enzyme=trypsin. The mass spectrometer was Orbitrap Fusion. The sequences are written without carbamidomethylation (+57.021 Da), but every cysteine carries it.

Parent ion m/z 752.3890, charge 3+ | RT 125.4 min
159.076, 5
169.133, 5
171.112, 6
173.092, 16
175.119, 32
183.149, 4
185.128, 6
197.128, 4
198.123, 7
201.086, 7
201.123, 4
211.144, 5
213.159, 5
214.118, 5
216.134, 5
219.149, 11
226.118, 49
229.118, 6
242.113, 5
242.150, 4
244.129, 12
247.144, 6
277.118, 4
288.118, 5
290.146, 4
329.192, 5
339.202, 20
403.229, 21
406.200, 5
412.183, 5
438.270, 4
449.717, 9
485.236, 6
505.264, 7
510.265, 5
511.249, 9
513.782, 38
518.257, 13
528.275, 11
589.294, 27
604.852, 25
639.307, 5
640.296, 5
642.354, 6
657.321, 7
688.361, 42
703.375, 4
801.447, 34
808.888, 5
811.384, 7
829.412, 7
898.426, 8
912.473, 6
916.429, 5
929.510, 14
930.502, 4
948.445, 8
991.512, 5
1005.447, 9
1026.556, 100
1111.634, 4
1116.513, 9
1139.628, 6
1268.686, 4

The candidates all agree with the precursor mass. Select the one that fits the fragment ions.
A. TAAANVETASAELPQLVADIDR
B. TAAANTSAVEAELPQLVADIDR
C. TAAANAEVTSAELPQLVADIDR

The answer is A. Looking at matched b and y ions, we get 19 for A, 16 for B and 17 for C.

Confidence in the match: confident, 99%
Annotated peaks: {"y1": 175.119, "y2": 290.146, "y3": 403.229, "y4": 518.257, "y5": 589.294, "y6": 688.361, "y7": 801.447, "y8": 929.510, "y9": 1026.556, "y9 2+": 513.782, "y10": 1139.628, "y11": 1268.686, "b2": 173.092, "b3": 244.129, "b6": 528.275, "b7": 657.321, "b9": 829.412, "b10": 916.429, "b12": 1116.513, "y8-NH3": 912.473, "y9-NH3 2+": 505.264, "b3-H2O": 226.118, "b5-NH3": 412.183, "b6-H2O": 510.265, "b6-NH3": 511.249, "b7-H2O": 639.307, "b7-NH3": 640.296, "b9-H2O": 811.384, "b10-H2O": 898.426, "a3": 216.134, "AS internal": 159.076, "VA internal": 171.112, "LP-CO internal": 183.149, "AE internal": 201.086, "VE-CO internal": 201.123, "LP internal": 211.144, "LV internal": 213.159, "NV internal": 214.118, "VE internal": 229.118, "QL internal": 242.150, "SAE internal": 288.118, "LPQ internal": 339.202, "PQLV internal": 438.270}